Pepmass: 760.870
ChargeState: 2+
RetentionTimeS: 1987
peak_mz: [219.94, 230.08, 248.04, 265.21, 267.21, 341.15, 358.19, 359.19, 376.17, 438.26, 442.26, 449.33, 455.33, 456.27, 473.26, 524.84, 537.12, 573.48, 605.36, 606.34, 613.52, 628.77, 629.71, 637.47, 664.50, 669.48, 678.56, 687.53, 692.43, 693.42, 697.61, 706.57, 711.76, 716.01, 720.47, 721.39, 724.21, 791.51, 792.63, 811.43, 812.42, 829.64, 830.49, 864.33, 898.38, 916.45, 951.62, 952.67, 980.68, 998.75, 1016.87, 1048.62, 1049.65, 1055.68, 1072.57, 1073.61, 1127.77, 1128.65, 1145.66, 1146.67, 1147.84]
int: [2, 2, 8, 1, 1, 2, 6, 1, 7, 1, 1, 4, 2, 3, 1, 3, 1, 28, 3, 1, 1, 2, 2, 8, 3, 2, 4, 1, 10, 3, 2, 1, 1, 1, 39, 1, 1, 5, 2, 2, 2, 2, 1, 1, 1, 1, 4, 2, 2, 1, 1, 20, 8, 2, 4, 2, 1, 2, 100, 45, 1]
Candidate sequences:
* C[+57.0215]SKPPC[+57.0215]VSRPSVF [99%]
Calculated monoisotopic mass: 1519.7276 Da; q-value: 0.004; Observed mass: 1519.725 Da; Peptide ends: one end was not made by the enzyme; Order not shown by the fragments: C1-S2, P10-F13
Labelled peaks: b(2)-H2O = 230.08, b(2) = 248.04, b(3)-H2O = 358.19, b(3) = 376.17, y(4) = 449.33, b(4)-H2O = 455.33, b(4)-NH3 = 456.27, y(9)++ = 524.84, y(10)++ = 573.48, y(5) = 605.36, y(5) iso1 = 606.34, y(11)++ = 637.47, y(6) = 692.43, y(6) iso1 = 693.42, y(7) = 791.51, y(7) iso1 = 792.63, b(7)-H2O = 811.43, y(8) = 951.62, y(8) iso1 = 952.67, y(9) = 1048.62, y(9) iso1 = 1049.65, b(9) = 1072.57, b(9) iso1 = 1073.61, y(10) = 1145.66, y(10) iso1 = 1146.67

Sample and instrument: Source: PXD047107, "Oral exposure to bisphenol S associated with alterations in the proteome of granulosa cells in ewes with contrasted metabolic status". Sample source (organism): Ovis aries. The study examines how chronic oral bisphenol S exposure (0 or 50 µg/kg/day) affects the granulosa cell proteome of ewes on restricted or well-fed diets, in a 2x2 design with 4 pooled biological replicates per group. Experimental condition: strain: Ile-de-France; material: granulosa cells from preovulatory follicles; fraction: gel band 2. The protease used was trypsin. Recorded on LTQ Orbitrap Velos. Fragment masses are of low resolution, good to about 0.5 m/z.